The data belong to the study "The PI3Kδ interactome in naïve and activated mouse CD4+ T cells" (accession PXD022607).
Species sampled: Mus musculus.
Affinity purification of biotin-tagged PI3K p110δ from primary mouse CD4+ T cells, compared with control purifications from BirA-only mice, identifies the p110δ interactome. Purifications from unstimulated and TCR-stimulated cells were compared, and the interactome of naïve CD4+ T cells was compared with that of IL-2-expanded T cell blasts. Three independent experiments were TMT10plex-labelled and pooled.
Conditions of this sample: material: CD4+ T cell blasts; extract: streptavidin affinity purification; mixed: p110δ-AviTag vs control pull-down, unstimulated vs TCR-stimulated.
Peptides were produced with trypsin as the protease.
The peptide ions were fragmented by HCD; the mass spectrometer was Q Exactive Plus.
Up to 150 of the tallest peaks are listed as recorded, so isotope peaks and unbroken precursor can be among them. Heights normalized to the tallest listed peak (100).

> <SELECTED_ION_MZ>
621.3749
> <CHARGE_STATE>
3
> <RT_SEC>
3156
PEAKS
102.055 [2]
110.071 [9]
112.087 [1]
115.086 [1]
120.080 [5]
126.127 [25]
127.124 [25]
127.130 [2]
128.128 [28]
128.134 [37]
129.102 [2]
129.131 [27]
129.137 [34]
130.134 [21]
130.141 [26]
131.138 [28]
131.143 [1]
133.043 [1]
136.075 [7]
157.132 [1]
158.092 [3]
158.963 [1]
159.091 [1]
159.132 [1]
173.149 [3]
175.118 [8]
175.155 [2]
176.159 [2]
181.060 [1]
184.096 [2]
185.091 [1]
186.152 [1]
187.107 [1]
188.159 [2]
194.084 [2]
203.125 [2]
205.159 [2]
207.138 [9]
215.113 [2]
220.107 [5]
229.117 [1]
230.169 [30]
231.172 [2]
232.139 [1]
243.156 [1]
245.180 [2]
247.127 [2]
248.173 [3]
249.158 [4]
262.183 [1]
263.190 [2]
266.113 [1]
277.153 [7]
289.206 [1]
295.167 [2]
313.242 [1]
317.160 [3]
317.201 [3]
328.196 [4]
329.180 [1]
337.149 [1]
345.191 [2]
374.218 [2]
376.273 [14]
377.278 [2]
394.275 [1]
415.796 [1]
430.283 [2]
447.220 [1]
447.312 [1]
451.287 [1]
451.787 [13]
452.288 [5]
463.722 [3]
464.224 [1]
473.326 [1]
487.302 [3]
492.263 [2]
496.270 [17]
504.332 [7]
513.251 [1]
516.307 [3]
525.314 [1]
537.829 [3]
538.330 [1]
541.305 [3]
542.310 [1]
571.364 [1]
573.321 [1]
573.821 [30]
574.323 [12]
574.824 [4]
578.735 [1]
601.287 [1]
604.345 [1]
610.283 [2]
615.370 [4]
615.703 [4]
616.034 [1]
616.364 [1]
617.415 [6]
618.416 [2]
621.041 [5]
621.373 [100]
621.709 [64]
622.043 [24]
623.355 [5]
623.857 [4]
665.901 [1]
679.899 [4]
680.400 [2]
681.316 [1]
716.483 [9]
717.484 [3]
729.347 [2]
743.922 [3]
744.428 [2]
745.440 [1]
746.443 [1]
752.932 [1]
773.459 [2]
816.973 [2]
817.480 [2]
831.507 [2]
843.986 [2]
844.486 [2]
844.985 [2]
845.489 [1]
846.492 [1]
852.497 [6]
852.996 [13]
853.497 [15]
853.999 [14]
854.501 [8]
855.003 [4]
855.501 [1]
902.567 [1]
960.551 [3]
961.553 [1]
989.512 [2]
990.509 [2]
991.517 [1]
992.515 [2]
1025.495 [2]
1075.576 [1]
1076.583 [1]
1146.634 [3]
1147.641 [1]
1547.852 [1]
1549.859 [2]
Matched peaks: {"376.273": "y1 +K[+229.1629]", "504.332": "y2 +Q", "617.415": "y3 +L", "716.483": "y4 +V", "831.507": "y5 +D", "960.551": "y6 +E", "1075.576": "y7 +D", "773.459": "y9 2+ +LK[+229.1629]", "317.201": "b1 +[+229.1629]-S", "430.283": "b2 +L", "394.275": "b3 2+ +K[+229.1629]", "902.567": "b4 +D", "451.787": "b4 2+", "516.307": "b5 2+ +E", "1146.634": "b6 +D", "573.821": "b6 2+", "623.355": "b7 2+ +V", "679.899": "b8 2+ +L", "743.922": "b9 2+ +Q", "487.302": "y2-NH3", "289.206": "a1", "615.370": "p-H2O 3+", "621.373": "p 3+", "102.055": "immonium E", "230.169": "whole tag", "126.127": "reporter ion", "127.124": "reporter ion", "127.130": "reporter ion", "128.128": "reporter ion", "128.134": "reporter ion", "129.131": "reporter ion", "129.137": "reporter ion", "130.134": "reporter ion", "130.141": "reporter ion", "131.138": "reporter ion", "131.143": "reporter ion", "231.172": "whole tag isotope", "377.278": "y1 isotope", "452.288": "b4 2+ isotope", "574.323": "b6 2+ isotope", "574.824": "b6 2+ 2nd isotope", "615.703": "p-H2O 3+ isotope", "616.034": "p-H2O 3+ 2nd isotope", "616.364": "p-H2O 3+ 3rd isotope", "618.416": "y3 isotope", "621.709": "p 3+ isotope", "622.043": "p 3+ 2nd isotope", "623.857": "b7 2+ isotope", "680.400": "b8 2+ isotope", "717.484": "y4 isotope", "744.428": "b9 2+ isotope", "961.553": "y6 isotope", "1076.583": "y7 isotope", "1147.641": "b6 isotope"}
Candidate: [+229.1629]-SLK[+229.1629]DEDVLQK[+229.1629] (0.99)
Mass error: -5.4 ppm | Intensity explained: 71% | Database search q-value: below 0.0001 | Precursor neutral mass: 1861.103 Da